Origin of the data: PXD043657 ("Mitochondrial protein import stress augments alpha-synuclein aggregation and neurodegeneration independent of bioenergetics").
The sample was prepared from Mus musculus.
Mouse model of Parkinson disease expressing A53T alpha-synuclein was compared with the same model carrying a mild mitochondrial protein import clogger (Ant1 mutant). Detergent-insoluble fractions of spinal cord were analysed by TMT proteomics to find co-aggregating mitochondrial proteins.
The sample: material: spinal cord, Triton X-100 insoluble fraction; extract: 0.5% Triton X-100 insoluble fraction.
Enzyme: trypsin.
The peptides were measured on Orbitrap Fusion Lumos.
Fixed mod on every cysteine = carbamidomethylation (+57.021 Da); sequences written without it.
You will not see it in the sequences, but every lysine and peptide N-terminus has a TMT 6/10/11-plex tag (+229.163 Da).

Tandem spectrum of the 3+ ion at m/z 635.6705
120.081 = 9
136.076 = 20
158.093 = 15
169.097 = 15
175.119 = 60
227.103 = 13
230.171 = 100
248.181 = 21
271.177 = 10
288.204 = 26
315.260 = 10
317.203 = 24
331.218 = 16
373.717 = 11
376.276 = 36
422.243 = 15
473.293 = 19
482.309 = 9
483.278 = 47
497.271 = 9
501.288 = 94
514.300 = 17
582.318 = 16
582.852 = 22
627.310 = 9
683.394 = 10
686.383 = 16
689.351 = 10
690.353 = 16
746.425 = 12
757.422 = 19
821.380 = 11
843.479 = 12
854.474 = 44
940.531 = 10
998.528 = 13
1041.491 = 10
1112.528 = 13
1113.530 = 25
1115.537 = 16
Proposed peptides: {"SPSPPPDGSPAATPEIR": 0.99}
Theoretical neutral mass: 1903.9842 Da
Matched intensity: 61%
Species: Mus musculus
Residues the ladder does not order: P2-S3, P4-D7, G8-S9, A12-T13, P14-E15
Peak annotations: 158.093 y1-NH3+ | 169.097 internal PA | 175.119 y1+ | 227.103 internal PE | 230.171 intact tag | 271.177 y2-NH3+ | 288.204 y2+ | 317.203 b1+ | 473.293 a3+ | 483.278 b3-H2O+ | 497.271 y4-NH3+ | 501.288 b3+ | 514.300 y4+ | 686.383 y6+ | 757.422 y7+ | 854.474 y8+ | 998.528 y10+